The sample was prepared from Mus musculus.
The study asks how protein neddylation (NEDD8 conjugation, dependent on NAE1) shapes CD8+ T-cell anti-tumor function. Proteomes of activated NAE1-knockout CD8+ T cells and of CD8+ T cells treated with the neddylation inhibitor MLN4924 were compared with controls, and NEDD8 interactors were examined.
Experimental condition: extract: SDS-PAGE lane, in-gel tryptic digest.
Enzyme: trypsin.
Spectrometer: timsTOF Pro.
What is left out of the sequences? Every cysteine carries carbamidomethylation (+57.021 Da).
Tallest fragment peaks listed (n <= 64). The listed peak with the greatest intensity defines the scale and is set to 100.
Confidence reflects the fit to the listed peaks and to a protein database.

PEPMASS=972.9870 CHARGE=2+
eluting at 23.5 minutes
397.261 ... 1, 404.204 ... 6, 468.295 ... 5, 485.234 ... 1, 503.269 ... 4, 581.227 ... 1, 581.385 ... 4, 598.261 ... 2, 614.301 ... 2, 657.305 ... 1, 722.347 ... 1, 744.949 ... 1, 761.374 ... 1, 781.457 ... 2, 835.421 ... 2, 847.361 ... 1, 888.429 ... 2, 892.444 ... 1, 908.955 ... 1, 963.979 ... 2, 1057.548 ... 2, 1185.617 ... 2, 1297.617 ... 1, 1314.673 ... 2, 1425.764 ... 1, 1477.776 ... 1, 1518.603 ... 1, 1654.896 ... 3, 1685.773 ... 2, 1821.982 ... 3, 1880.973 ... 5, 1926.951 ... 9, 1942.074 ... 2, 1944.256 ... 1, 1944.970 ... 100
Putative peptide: FQQVQEQM(ox)EAEIAHLK
Confidence: 0.99
Modified residues: oxidation on M8
Monoisotopic mass: 1943.9411 Da
Precursor error: +9.4 ppm
Share of listed intensity explained: 79%
Cleavages seen: 11 of 15
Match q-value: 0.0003
Organism: Mus musculus
What each peak is:
397.261 ... 1 [y3], 404.204 ... 6 [b3], 468.295 ... 5 [y4], 485.234 ... 1 [none], 503.269 ... 4 [b4], 581.227 ... 1 [none], 581.385 ... 4 [y5], 598.261 ... 2 [none], 614.301 ... 2 [b5-NH3], 657.305 ... 1 [none], 722.347 ... 1 [none], 744.949 ... 1 [none], 761.374 ... 1 [none], 781.457 ... 2 [y7], 835.421 ... 2 [y14^2], 847.361 ... 1 [none], 888.429 ... 2 [b7], 892.444 ... 1 [none], 908.955 ... 1 [none], 963.979 ... 2 [parent-H2O^2], 1057.548 ... 2 [y9], 1185.617 ... 2 [y10], 1297.617 ... 1 [y11-NH3], 1314.673 ... 2 [y11], 1425.764 ... 1 [none], 1477.776 ... 1 [y13-CH4SO], 1518.603 ... 1 [none], 1654.896 ... 3 [none], 1685.773 ... 2 [b14], 1821.982 ... 3 [none], 1880.973 ... 5 [none], 1926.951 ... 9 [none], 1942.074 ... 2 [none], 1944.256 ... 1 [none], 1944.970 ... 100 [parent]